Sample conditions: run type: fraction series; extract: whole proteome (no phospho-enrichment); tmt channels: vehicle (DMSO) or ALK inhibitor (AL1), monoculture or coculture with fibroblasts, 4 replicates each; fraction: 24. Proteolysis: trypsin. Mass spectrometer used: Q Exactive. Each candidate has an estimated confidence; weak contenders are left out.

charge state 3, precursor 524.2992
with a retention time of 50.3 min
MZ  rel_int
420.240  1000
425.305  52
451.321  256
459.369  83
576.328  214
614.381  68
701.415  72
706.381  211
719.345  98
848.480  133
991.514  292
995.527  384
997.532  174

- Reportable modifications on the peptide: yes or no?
  Yes, a TMTpro tag on the N-terminus and a TMTpro tag on K7.

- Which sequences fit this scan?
  1) [TMTpro]-DFRFSYK[TMTpro], 99%

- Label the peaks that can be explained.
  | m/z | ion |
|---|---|
| 451.321 | y(1) |
| 614.381 | y(2) |
| 701.415 | y(3) |
| 848.480 | y(4) |
| 576.328 | y(6)^2+ |
| 420.240 | b(1) |
| 706.381 | b(3)-NH3 |